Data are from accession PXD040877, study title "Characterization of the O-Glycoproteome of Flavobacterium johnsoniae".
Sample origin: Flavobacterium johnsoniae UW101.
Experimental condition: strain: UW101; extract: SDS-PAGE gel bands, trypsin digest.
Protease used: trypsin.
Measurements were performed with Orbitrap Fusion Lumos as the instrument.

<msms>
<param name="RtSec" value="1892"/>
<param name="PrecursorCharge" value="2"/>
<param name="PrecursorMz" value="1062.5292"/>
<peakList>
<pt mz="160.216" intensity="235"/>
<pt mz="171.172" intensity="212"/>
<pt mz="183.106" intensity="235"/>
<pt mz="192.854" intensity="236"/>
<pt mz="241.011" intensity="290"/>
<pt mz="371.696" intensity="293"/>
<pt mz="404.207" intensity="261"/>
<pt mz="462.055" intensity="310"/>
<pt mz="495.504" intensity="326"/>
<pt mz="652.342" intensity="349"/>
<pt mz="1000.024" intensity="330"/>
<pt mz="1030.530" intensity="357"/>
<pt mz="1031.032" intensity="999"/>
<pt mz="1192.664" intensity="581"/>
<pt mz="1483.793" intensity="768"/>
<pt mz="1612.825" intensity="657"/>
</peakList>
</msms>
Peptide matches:
1. M(ox)NIHEYQGKEILASYGVR (0.60)
2. other (0.40)
Neutral mass: 2123.044 Da
Fragment assignments:
1483.793 y13
1612.825 y14
1192.664 y11
1030.530 precursor-CH4SO^2+
652.342 y6